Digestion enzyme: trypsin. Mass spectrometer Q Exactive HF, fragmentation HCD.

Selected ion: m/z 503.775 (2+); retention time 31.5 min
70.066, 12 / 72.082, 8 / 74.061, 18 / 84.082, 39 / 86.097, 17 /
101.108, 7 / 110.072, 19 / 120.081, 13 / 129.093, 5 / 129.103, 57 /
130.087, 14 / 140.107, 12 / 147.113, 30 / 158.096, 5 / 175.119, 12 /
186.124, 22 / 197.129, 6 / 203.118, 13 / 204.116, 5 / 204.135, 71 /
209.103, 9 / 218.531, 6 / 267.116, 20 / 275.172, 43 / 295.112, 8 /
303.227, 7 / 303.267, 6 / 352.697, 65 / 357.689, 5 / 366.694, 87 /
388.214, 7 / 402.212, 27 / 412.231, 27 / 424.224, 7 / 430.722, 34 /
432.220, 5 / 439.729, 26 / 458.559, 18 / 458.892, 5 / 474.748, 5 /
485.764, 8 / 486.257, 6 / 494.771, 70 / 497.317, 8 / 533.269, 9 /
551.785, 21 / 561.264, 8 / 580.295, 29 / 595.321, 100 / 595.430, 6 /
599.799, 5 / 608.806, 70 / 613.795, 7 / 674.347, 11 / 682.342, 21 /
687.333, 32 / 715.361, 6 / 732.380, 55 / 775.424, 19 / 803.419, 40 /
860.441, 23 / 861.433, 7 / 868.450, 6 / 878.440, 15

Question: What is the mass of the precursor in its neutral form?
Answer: Multiplying (m/z − 1.00728) by 2 gives a neutral mass of 1005.535 Da.

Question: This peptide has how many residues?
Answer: It has 9 residues.

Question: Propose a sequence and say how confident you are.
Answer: (pyro)-QIRVDHAGK - strong

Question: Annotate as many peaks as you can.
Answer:
72.082 V immonium
84.082 K-17 immonium
86.097 L/I immonium
101.108 K immonium
110.072 H immonium
129.103 y1-18
130.087 y1-17
147.113 y1
186.124 y2-18
197.129 a2
204.135 y2
209.103 internal HA
275.172 y3
357.689 b6-18^2+
366.694 b6^2+
402.212 b7^2+
412.231 y4
430.722 b8^2+
494.771 p-18^2+
595.321 b5
715.361 b6-17
732.380 b6
775.424 a7
803.419 b7
860.441 b8

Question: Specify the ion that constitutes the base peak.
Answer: The ion at m/z 595.321 is b5, corresponding to the first 5 residues (QIRVD), charge 1+.

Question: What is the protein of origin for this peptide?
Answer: RNA-binding protein 3 (RBM3, P98179), residues 76 to 84.

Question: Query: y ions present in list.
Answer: y1, y2, y3 and y4.

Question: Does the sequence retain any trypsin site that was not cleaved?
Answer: Yes, 1: after R3.